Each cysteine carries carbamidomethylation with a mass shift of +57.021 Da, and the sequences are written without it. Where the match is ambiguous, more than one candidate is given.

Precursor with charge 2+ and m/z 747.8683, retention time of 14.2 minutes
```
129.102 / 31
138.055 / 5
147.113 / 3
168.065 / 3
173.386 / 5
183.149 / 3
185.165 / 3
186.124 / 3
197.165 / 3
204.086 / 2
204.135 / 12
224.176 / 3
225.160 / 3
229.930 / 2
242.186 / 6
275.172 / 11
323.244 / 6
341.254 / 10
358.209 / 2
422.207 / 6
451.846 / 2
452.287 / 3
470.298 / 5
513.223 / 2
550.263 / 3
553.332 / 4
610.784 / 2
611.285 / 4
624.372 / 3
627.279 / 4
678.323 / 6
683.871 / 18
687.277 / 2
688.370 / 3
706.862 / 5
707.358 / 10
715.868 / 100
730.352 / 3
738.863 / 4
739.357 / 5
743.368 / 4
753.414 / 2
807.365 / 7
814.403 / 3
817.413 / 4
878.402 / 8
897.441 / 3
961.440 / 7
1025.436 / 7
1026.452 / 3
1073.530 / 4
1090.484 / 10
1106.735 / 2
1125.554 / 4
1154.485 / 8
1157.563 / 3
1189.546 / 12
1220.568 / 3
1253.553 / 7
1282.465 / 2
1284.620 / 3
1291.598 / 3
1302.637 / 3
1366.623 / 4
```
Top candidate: KLVEM(+15.99)AEQQM(+15.99)AGK (0.99)
Modifications: oxidation on M5 and oxidation on M10
Theoretical neutral mass: 1493.7218 Da
Mass error: +0.2 ppm
Intensity explained: 79%
Order not shown by the fragments: none
Labelled peaks: y1 at 147.113; y2 at 204.135; y3 at 275.172; y4 at 422.207; y5 at 550.263; y6 at 678.323; y7 at 807.365; y8 at 878.402; y9 at 1025.436; y9^2 at 513.223; y10 at 1154.485; y11 at 1253.553; y11^2 at 627.279; y12 at 1366.623; b2 at 242.186; b3 at 341.254; b4 at 470.298; b6 at 688.370; b7 at 817.413; b9 at 1073.530; b10 at 1220.568; b10^2 at 610.784; b11 at 1291.598; y1-H2O at 129.102; y2-H2O at 186.124; y4-CH4SO at 358.209; y7-CH4SO at 743.368; y8-CH4SO at 814.403; y9-CH4SO at 961.440; y10-CH4SO at 1090.484; y11-CH4SO at 1189.546; y12-CH4SO at 1302.637; b2-H2O at 224.176; b2-NH3 at 225.160; b3-H2O at 323.244; b4-H2O at 452.287; b5-CH4SO at 553.332; b6-CH4SO at 624.372; b7-CH4SO at 753.414; b12-CH4SO at 1284.620; precursor-CH4SO^2 at 715.868; precursor-H2O^2 at 738.863; precursor-NH3^2 at 739.357

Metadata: Peptides were generated by digestion with trypsin. For these measurements the instrument was Orbitrap Fusion and fragmentation was done by HCD.